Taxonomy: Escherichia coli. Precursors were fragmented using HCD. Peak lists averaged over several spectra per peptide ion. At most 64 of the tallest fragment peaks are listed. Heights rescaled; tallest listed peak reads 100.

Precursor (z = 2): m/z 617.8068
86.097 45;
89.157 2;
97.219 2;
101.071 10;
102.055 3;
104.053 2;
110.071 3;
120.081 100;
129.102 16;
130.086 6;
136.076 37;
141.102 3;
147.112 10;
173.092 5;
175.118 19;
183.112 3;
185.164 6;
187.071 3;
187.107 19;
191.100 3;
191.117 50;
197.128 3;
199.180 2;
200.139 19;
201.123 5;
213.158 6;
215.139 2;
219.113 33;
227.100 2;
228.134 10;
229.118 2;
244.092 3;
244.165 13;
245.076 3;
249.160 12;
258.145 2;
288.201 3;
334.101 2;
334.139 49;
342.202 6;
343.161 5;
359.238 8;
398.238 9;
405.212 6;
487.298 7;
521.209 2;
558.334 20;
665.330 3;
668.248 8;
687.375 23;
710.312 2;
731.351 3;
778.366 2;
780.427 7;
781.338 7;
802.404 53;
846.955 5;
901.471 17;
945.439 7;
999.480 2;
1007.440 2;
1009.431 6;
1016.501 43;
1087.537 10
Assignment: FADVDEAQALR (0.99)
Mods: none
Monoisotopic mass: 1233.5990 Da
Bonds covered: 10 of 10
Source protein: Copper-exporting P-type ATPase (copA, Q59385)
Location: 541-551
Organism: Escherichia coli
Residues the ladder does not order: none
Marked peaks: 86.097 -> immonium L/I; 101.071 -> immonium Q; 102.055 -> immonium E; 120.081 -> immonium F; 175.118 -> y1; 187.071 -> AD internal; 191.117 -> a2; 219.113 -> b2; 245.076 -> DE internal; 288.201 -> y2; 334.139 -> b3; 359.238 -> y3; 487.298 -> y4; 558.334 -> y5; 687.375 -> y6; 802.404 -> y7; 901.471 -> y8; 999.480 -> y9-17; 1016.501 -> y9; 1087.537 -> y10